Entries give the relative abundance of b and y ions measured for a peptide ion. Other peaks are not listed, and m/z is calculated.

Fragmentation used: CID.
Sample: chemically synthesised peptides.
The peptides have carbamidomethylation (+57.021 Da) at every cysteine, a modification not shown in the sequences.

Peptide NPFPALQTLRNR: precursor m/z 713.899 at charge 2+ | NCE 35
peak 212.103 / 5 b2
peak 289.162 / 12 y2
peak 359.171 / 29 b3
peak 394.230 / 3 y6^2
peak 445.263 / 6 y3
peak 450.772 / 7 y7^2
peak 456.224 / 3 b4
peak 486.291 / 3 y8^2
peak 527.261 / 10 b5
peak 534.817 / 100 y9^2
peak 558.347 / 5 y4
peak 569.822 / 3 b10^2
peak 608.352 / 85 y10^2
peak 626.844 / 11 b11^2
peak 640.345 / 9 b6
peak 656.878 / 68 y11^2
peak 659.395 / 12 y5
peak 768.404 / 6 b7
peak 787.453 / 11 y6
peak 900.537 / 6 y7
peak 971.574 / 7 y8
peak 982.536 / 5 b9
peak 1068.627 / 71 y9
peak 1138.637 / 18 b10
peak 1215.696 / 3 y10
peak 1252.680 / 24 b11

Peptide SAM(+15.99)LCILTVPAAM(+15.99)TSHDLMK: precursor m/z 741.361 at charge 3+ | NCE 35
peak 306.112 / 9 b3
peak 322.165 / 1 y5^2
peak 365.681 / 1 y6^2
peak 391.237 / 5 y3
peak 416.205 / 1 y7^2
peak 419.196 / 8 b4
peak 506.264 / 1 y4
peak 525.241 / 1 y9^2
peak 579.227 / 11 b5
peak 609.286 / 15 y11^2
peak 643.323 / 7 y5
peak 658.820 / 30 y12^2
peak 692.311 / 18 b6
peak 709.344 / 50 y13^2
peak 730.355 / 26 y6
peak 765.886 / 73 y14^2
peak 805.395 / 12 b7
peak 822.428 / 51 y15^2
peak 831.403 / 2 y7
peak 858.910 / 1 b16^2
peak 902.444 / 100 y16^2
peak 906.442 / 7 b8
peak 916.423 / 3 b17^2
peak 958.986 / 89 y17^2
peak 978.438 / 1 y8
peak 1005.511 / 11 b9
peak 1032.503 / 14 y18^2
peak 1038.485 / 3 b19^2
peak 1049.475 / 2 y9
peak 1102.563 / 2 b10
peak 1120.513 / 1 y10
peak 1217.565 / 4 y11
peak 1316.634 / 1 y12
peak 1417.681 / 1 y13
peak 1944.923 / 1 b18

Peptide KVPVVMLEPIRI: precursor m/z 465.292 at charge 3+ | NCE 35
peak 132.102 / 1 y1
peak 144.605 / 1 y2^2
peak 163.115 / 1 b3^2
peak 201.147 / 1 y3^2
peak 212.650 / 1 b4^2
peak 249.674 / 1 y4^2
peak 288.203 / 7 y2
peak 327.704 / 1 b6^2
peak 401.287 / 5 y3
peak 424.292 / 4 b4
peak 485.791 / 1 y8^2
peak 498.340 / 100 y4
peak 523.360 / 26 b5
peak 535.326 / 1 y9^2
peak 553.836 / 2 b10^2
peak 583.852 / 6 y10^2
peak 627.382 / 36 y5
peak 631.886 / 9 b11^2
peak 633.386 / 1 y11^2
peak 654.401 / 45 b6
peak 740.466 / 10 y6
peak 767.485 / 13 b7
peak 871.507 / 1 y7
peak 896.527 / 10 b8
peak 970.575 / 1 y8
peak 993.580 / 1 b9

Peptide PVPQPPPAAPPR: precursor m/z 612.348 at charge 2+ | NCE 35
peak 175.119 / 1 y1
peak 197.128 / 1 b2
peak 272.172 / 1 y2
peak 294.181 / 1 b3
peak 304.679 / 1 y6^2
peak 353.206 / 1 y7^2
peak 369.224 / 1 y3
peak 401.732 / 16 y8^2
peak 422.240 / 4 b4
peak 440.262 / 1 y4
peak 514.288 / 100 y10^2
peak 519.293 / 2 b5
peak 563.822 / 1 y11^2
peak 608.352 / 1 y6
peak 705.404 / 1 y7
peak 713.398 / 1 b7
peak 784.435 / 1 b8
peak 802.457 / 27 y8
peak 855.472 / 1 b9
peak 930.516 / 1 y9
peak 952.525 / 1 b10
peak 1027.568 / 4 y10
peak 1126.637 / 1 y11

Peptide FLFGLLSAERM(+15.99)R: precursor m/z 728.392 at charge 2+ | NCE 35
peak 261.160 / 20 b2
peak 322.154 / 21 y2
peak 383.187 / 2 y6^2
peak 408.228 / 10 b3
peak 465.250 / 21 b4
peak 478.255 / 100 y3
peak 496.271 / 3 y8^2
peak 524.782 / 6 y9^2
peak 578.334 / 50 b5
peak 598.316 / 25 y10^2
peak 607.298 / 11 y4
peak 641.337 / 20 b11^2
peak 654.858 / 9 y11^2
peak 678.335 / 29 y5
peak 691.418 / 42 b6
peak 765.367 / 12 y6
peak 778.450 / 9 b7
peak 849.487 / 9 b8
peak 878.451 / 9 y7
peak 978.529 / 45 b9
peak 991.535 / 5 y8
peak 1048.557 / 8 y9
peak 1134.631 / 28 b10
peak 1195.625 / 3 y10
peak 1281.666 / 49 b11
peak 1308.709 / 1 y11

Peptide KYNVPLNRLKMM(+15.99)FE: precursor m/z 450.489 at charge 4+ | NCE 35
peak 136.074 / 1 imm. Y
peak 148.060 / 6 y1
peak 253.142 / 1 b4^2
peak 292.166 / 1 b2
peak 295.129 / 2 y2
peak 301.668 / 3 b5^2
peak 324.166 / 1 y7^3
peak 329.191 / 1 b8^3
peak 351.153 / 1 y5^2
peak 358.211 / 2 b6^2
peak 362.181 / 2 y8^3
peak 366.885 / 1 b9^3
peak 406.208 / 24 b3
peak 409.584 / 1 b10^3
peak 415.232 / 3 b7^2
peak 432.226 / 62 y10^3
peak 442.164 / 12 y3
peak 465.249 / 1 y11^3
peak 485.746 / 1 y7^2
peak 493.283 / 1 b8^2
peak 502.276 / 1 b12^3
peak 503.264 / 1 y12^3
peak 505.277 / 13 b4
peak 542.768 / 5 y8^2
peak 549.825 / 1 b9^2
peak 551.299 / 10 b13^3
peak 557.618 / 1 y13^3
peak 573.205 / 1 y4
peak 599.310 / 11 y9^2
peak 602.330 / 12 b5
peak 613.872 / 1 b10^2
peak 647.836 / 100 y10^2
peak 679.392 / 1 b11^2
peak 697.370 / 1 y11^2
peak 701.300 / 1 y5
peak 715.414 / 1 b6
peak 754.392 / 1 y12^2
peak 814.384 / 1 y6
peak 826.444 / 1 b13^2
peak 829.457 / 1 b7
peak 970.485 / 1 y7

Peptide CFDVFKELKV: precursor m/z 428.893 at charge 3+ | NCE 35
peak 118.086 / 1 y1
peak 180.136 / 1 y3^2
peak 246.181 / 6 y2
peak 308.106 / 15 b2
peak 308.705 / 16 y5^2
peak 359.265 / 17 y3
peak 382.239 / 39 y6^2
peak 399.186 / 2 b6^2
peak 423.133 / 18 b3
peak 431.773 / 9 y7^2
peak 463.707 / 7 b7^2
peak 488.308 / 20 y4
peak 489.287 / 100 y8^2
peak 520.250 / 4 b8^2
peak 522.202 / 12 b4
peak 562.821 / 59 y9^2
peak 584.297 / 37 b9^2
peak 616.403 / 14 y5
peak 669.270 / 6 b5
peak 763.471 / 7 y6
peak 797.365 / 1 b6
peak 862.540 / 1 y7
peak 926.408 / 4 b7
peak 977.567 / 1 y8
peak 1039.492 / 9 b8